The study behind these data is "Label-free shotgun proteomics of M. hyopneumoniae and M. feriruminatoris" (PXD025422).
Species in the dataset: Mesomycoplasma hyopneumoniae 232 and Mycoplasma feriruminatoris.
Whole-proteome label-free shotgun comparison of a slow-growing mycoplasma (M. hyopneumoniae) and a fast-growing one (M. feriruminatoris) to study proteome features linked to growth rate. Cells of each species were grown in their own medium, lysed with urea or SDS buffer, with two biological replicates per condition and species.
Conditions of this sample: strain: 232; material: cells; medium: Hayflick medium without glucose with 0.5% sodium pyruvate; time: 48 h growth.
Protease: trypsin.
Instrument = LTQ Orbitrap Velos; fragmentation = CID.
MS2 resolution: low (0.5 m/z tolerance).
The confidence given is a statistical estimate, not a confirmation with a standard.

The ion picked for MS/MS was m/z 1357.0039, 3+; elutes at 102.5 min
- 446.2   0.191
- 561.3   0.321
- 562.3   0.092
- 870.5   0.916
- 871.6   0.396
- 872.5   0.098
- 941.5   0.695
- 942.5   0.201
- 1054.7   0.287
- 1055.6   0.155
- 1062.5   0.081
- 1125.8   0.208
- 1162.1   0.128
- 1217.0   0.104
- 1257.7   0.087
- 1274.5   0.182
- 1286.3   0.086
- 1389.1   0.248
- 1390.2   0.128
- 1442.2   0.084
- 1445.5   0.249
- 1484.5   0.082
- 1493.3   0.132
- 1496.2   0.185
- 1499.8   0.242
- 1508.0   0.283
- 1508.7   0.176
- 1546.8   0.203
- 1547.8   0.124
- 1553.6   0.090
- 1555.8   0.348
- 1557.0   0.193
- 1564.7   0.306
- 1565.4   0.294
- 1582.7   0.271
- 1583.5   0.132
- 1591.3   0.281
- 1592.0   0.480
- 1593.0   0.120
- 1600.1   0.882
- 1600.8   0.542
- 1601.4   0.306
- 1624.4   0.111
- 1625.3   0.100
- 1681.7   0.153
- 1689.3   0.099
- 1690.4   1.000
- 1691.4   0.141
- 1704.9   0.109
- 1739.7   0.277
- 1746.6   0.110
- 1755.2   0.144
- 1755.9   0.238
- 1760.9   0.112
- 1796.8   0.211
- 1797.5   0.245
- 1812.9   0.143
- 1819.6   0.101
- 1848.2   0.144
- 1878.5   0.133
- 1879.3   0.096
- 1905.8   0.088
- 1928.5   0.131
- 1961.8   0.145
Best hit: TIVYNVNC[Carbamidomethyl]DTITEDDRILSSASC[Carbamidomethyl]TTNALAPLVN[Deamidated]ALDK (prob. 95%)
Modifications: carbamidomethylation on C8, carbamidomethylation on C23 and deamidation on N33; Monoisotopic mass: 4067.9667 Da; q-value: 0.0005; Taxon: Mesomycoplasma hyopneumoniae
Annotated peaks: 1690.4 y31 2+; 870.5 y8; 1600.1 b29 2+; 941.5 y9; 871.6 y8 iso1; 1555.8 b28-H2O 2+; 561.3 y5; 1564.7 b28 2+; 1054.7 y10; 1508.0 b27 2+; 1591.3 b29-H2O 2+; 1739.7 y32 2+; 1445.5 y27 2+; 1389.1 y26 2+; 1796.8 y33 2+; 942.5 y9 iso1; 446.2 y4; 1496.2 y28 2+; 1055.6 y10 iso1; 1961.8 b36 2+; 1848.2 b34 2+; 1755.2 b32 2+; 1878.5 y34 2+; 1624.4 y30-H2O 2+; 562.3 y5 iso1; 1553.6 y29 2+; 1062.5 b9-NH3